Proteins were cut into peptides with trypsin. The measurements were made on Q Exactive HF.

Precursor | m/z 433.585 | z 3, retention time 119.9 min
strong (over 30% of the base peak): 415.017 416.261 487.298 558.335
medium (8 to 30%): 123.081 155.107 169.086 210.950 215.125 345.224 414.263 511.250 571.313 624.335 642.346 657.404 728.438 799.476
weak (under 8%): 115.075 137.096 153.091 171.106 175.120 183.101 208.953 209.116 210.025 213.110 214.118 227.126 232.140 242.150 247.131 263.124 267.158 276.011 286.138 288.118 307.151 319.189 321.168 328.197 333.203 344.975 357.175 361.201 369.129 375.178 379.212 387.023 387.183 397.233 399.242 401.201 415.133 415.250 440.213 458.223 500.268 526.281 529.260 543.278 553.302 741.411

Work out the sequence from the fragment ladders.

The precursor, m/z 433.585 with charge state 3+, has neutral mass 1297.733 Da.

y ladder from the C-terminus, baseline water + proton = 19.018:
y1 175.120: +156.102 = R
y2 232.140: +57.020 = G
y3 345.224: +113.084 = L/I
y4 416.261: +71.037 = A
y5 487.298: +71.037 = A
y6 558.335: +71.037 = A
y7 657.404: +99.069 = V
y8 728.438: +71.034 = A
y9 799.476: +71.038 = A
Last y ion to MH+: 499.26 = unidentified residues

Series: b; read from: N-terminus; start: a proton (1.007):
b ion 401.201: +400.194 = unidentified residues
b ion 500.268: +99.067 = V
b ion 571.313: +71.045 = A
b ion 642.346: +71.033 = A
b ion 741.411: +99.065 = V

These steps get as far as (400.194 Da)VAAVAAALGR, leaving the gaps open. Any L could be I.

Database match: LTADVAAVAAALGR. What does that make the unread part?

LTAD weighs 400.196, for the gap of 400.194.
The whole peptide comes to 1297.735 Da, against 1297.733 measured.

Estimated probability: 99%
Marked peaks: y1 +R (175.120); y2 +G (232.140); y3 +L (345.224); y4 +A (416.261); y5 +A (487.298); y6 +A (558.335); y7 +V (657.404); y8 +A (728.438); y9 +A (799.476); b4 (401.201); b5 +V (500.268); b6 +A (571.313); b7 +A (642.346); b8 +V (741.411); y3-NH3 (328.197); b6-H2O (553.302); b7-H2O (624.335); internal AAA (214.118); internal VAA (242.150); internal ADV (286.138); internal TAD (288.118); internal ADVA (357.175)